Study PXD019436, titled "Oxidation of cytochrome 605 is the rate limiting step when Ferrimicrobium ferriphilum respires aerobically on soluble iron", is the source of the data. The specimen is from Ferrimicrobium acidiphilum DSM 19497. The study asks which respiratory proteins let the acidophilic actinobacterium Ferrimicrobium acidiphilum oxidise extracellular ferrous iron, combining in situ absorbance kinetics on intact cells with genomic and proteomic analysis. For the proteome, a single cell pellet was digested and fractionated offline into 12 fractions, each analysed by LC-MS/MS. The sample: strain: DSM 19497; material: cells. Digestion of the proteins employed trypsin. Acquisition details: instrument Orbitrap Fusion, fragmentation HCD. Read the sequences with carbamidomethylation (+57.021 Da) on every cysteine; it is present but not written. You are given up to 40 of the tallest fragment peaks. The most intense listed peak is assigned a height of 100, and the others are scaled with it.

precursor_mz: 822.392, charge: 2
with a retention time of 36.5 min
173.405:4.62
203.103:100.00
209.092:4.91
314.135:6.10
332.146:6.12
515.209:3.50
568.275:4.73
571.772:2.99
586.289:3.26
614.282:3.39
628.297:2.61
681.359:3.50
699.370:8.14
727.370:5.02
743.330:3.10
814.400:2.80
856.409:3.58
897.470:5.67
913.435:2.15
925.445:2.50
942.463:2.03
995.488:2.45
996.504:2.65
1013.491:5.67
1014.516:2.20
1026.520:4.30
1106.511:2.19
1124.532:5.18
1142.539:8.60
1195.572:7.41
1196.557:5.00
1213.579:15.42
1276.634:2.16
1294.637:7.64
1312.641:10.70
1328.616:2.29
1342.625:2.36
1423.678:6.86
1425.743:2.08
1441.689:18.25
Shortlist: {"GDGSVGLIDQAEAVEPS": "confident, 99%"}
Monoisotopic mass: 1642.7686 Da | Share of listed intensity explained: 79% | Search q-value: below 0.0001 | Source protein: Ribosome hibernation promoting factor (hpf, A0A0D8FUW9) | Protein's organism: Ferrimicrobium acidiphilum | Order not shown by the fragments: G1-L7, P16-S17
Labelled peaks:
y2 203.10
y3-H2O 314.14
y3 332.15
b7-H2O 568.28
b7 586.29
b8-H2O 681.36
b8 699.37
b9 814.40
b10-NH3 925.45
b10 942.46
b11-H2O 995.49
b11 1013.49
b12-H2O 1124.53
b12 1142.54
b13-H2O 1195.57
b13-NH3 1196.56
b13 1213.58
b14-H2O 1294.64
b14 1312.64
b15-H2O 1423.68
b15 1441.69